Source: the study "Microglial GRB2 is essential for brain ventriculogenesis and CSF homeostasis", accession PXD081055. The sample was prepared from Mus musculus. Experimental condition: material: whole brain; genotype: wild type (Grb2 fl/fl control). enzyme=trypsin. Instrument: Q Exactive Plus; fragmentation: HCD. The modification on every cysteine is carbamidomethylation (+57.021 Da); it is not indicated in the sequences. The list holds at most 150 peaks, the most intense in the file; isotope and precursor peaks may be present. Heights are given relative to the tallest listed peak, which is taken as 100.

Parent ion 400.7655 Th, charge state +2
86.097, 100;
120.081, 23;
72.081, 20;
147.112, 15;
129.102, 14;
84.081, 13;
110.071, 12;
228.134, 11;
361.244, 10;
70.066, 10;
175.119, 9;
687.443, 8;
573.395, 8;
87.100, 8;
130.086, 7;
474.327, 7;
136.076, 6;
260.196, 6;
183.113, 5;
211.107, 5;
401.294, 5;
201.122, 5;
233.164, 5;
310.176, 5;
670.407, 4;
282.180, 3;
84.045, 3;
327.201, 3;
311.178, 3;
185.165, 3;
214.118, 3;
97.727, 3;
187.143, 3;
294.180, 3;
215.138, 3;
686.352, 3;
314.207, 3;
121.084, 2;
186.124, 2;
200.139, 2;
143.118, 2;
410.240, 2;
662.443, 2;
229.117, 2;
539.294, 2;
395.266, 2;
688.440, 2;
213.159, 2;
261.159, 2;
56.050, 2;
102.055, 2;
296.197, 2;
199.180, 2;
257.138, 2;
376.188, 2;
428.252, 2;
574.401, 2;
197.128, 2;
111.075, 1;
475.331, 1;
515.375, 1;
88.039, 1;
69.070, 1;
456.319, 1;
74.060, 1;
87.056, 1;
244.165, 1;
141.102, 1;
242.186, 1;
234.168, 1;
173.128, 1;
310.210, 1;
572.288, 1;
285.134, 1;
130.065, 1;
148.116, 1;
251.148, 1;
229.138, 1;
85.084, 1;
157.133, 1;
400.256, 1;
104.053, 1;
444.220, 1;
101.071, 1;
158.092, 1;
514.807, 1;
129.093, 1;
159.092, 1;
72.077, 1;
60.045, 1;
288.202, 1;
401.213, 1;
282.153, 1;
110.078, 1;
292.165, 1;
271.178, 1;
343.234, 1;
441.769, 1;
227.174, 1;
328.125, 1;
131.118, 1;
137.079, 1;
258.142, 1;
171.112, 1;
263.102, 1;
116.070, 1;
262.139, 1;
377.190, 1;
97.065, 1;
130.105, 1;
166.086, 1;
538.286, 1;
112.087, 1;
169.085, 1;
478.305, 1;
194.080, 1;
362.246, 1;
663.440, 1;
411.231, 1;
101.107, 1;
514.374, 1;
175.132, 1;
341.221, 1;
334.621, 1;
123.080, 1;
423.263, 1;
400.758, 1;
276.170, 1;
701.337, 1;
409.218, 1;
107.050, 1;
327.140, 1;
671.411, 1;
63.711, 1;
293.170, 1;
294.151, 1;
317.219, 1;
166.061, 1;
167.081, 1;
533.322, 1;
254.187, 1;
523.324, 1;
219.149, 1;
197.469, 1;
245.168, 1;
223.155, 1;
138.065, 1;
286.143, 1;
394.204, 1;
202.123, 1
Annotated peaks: 147.112 is y1; 260.196 is y2; 361.244 is y3; 474.327 is y4; 573.395 is y5; 687.443 is y6; 228.134 is b2; 327.201 is b3; 129.102 is y1-H2O; 130.086 is y1-NH3; 242.186 is y2-H2O; 343.234 is y3-H2O; 456.319 is y4-H2O; 670.407 is y6-NH3; 211.107 is b2-NH3; 310.176 is b3-NH3; 423.263 is b4-NH3; 523.324 is b5-H2O; 200.139 is a2; 185.165 is int VL-CO; 186.124 is int NV-CO; 187.143 is int LT-CO; 197.128 is int LT-H2O; 213.159 is int VL; 214.118 is int NV; 215.138 is int LT; 296.197 is int VLT-H2O; 314.207 is int VLT; 428.252 is int NVLT; 72.081 is imm. V; 74.060 is imm. T; 84.081 is imm. K-NH3; 86.097 is imm. L/I; 87.056 is imm. N; 101.107 is imm. K; 85.084 is imm. K-NH3 M+1; 87.100 is imm. L/I M+1; 130.105 is y1-H2O M+1; 148.116 is y1 M+1; 229.138 is b2 M+1; 362.246 is y3 M+1; 475.331 is y4 M+1; 574.401 is y5 M+1; 671.411 is y6-NH3 M+1; 688.440 is y6 M+1
Assignment: LNVLTLK
Estimated confidence: 99%
Mods: none; Formula: C37H69N9O10; Calculated mass: 799.5167 Da; Mass error: -0.4 ppm; Cleavages seen: 6 of 6; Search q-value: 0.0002; From protein: PTB-containing, cubilin and LRP1-interacting protein (Pid1, Q3UBG2); Organism: Mus musculus; Order taken from the database: none